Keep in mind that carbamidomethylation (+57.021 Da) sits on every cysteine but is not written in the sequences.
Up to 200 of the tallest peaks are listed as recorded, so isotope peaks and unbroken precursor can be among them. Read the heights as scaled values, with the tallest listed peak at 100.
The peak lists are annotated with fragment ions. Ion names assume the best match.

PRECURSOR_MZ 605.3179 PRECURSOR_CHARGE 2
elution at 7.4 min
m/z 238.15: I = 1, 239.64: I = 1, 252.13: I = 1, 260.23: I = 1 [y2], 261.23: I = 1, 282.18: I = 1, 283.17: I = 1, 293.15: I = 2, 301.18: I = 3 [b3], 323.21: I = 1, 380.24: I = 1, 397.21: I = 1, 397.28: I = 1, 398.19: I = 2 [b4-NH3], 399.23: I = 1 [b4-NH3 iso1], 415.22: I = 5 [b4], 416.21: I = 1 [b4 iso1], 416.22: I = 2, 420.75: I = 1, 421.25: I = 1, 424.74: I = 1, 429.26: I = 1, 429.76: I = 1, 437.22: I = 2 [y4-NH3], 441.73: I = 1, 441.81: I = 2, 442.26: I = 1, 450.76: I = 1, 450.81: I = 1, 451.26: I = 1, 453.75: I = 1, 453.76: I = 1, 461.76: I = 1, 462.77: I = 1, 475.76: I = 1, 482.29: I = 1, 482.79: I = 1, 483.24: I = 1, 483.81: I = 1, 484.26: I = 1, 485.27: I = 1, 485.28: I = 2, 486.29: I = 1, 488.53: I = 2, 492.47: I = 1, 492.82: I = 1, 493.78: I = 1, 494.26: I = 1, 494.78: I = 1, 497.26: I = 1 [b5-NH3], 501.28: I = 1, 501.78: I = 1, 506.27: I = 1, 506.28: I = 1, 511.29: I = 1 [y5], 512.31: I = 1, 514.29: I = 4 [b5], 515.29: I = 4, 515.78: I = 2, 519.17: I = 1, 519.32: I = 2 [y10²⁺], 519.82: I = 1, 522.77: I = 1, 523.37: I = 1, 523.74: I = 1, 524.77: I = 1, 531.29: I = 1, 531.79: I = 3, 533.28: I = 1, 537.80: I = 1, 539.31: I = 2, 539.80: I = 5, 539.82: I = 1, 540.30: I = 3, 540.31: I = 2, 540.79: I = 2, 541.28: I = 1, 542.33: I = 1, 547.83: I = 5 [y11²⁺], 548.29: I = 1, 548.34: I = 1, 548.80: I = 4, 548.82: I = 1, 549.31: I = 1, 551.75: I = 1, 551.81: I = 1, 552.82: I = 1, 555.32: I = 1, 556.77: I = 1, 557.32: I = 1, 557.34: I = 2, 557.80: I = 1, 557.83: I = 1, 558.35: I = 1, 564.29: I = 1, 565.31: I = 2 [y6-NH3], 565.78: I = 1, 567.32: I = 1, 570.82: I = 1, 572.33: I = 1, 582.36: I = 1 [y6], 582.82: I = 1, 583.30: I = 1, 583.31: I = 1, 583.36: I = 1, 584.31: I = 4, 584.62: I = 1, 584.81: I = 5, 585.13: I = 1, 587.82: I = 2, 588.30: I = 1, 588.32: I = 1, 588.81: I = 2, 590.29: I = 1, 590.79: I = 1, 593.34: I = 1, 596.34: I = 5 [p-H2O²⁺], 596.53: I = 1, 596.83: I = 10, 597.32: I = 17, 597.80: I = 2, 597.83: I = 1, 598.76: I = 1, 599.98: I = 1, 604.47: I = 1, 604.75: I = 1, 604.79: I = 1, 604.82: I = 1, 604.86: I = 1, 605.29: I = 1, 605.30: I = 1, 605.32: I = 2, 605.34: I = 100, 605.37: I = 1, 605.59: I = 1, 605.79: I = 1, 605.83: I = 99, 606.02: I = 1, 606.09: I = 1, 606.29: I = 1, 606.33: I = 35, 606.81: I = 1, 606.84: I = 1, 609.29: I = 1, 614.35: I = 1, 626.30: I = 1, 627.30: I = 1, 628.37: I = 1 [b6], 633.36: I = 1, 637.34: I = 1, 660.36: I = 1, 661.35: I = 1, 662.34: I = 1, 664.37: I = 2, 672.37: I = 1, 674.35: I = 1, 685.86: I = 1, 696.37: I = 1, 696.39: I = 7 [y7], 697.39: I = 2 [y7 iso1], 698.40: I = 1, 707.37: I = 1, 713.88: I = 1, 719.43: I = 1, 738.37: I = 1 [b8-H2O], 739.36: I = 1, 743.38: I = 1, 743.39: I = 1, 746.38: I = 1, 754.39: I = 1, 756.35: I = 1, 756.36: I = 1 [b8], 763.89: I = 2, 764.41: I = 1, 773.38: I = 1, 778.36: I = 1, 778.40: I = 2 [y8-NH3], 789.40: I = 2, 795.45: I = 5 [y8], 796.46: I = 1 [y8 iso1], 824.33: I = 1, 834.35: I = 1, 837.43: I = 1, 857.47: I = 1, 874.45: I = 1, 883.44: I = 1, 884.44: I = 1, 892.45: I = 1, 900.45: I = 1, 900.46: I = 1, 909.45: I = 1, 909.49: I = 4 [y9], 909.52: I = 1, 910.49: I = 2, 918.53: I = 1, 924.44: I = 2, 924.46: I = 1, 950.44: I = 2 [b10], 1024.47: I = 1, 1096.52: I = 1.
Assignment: DGKNVNAGGHKL
Confidence: 0.99
Lower-ranked matches: none close
Mods: none
Calculated monoisotopic mass: 1208.6262 Da
Intensity explained: 12%
Backbone bonds with an ion: 9 of 11
Species: Homo sapiens
Measured neutral mass: 1208.621 Da

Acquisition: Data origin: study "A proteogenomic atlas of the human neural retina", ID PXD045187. The sample is from Homo sapiens. Sample details: material: neural retina; clinical group: healthy (no visual impairment). The protein sample was treated with chymotrypsin for digestion. The instrument in this experiment was timsTOF Pro 2. Fragment masses are of low resolution, good to about 0.5 m/z.